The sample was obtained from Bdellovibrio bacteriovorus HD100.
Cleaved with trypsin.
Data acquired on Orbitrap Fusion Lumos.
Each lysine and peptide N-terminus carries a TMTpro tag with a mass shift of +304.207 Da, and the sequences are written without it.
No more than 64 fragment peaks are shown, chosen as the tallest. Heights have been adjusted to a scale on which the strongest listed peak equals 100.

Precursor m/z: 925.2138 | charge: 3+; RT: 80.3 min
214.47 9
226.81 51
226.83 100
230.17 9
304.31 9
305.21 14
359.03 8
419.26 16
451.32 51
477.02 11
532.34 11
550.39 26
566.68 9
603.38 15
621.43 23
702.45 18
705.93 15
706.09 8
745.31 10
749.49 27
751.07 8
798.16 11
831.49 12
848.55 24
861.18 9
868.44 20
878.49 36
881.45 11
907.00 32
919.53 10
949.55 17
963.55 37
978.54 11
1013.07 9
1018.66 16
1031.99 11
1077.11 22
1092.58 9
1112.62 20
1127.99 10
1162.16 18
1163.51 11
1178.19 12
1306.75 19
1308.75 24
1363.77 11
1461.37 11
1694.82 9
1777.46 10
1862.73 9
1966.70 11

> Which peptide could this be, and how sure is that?
NLAVEFKTEDGIVQAVK
Match probability: 0.99
Next best: none

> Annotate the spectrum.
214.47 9 unknown
226.81 51 unknown
226.83 100 unknown
230.17 9 unknown
304.31 9 unknown
305.21 14 whole tag
359.03 8 unknown
419.26 16 b1
451.32 51 y1
477.02 11 unknown
532.34 11 b2
550.39 26 y2
566.68 9 unknown
603.38 15 b3
621.43 23 y3
702.45 18 b4
705.93 15 b7++
706.09 8 unknown
745.31 10 unknown
749.49 27 y4
751.07 8 unknown
798.16 11 unknown
831.49 12 b5
848.55 24 y5
861.18 9 unknown
868.44 20 unknown
878.49 36 b10++
881.45 11 unknown
907.00 32 b11++
919.53 10 prec-NH3+++
949.55 17 unknown
963.55 37 b12++
978.54 11 unknown
1013.07 9 b13++
1018.66 16 y7
1031.99 11 unknown
1077.11 22 b14++
1092.58 9 unknown
1112.62 20 b15++
1127.99 10 unknown
1162.16 18 b16++
1163.51 11 unknown
1178.19 12 y16++
1306.75 19 unknown
1308.75 24 unknown
1363.77 11 y10
1461.37 11 unknown
1694.82 9 unknown
1777.46 10 unknown
1862.73 9 unknown
1966.70 11 unknown

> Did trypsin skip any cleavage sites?
After K7; 1 in total.

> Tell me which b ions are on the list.
b1, b2, b3, b4, b5, b7, b10, b11, b12, b13, b14, b15 and b16.

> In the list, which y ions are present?
y1, y2, y3, y4, y5, y7, y10 and y16.

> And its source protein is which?
ABC-type dipeptide transport system, ATPase component (dppD, Q6MNM5), residues 11 to 27.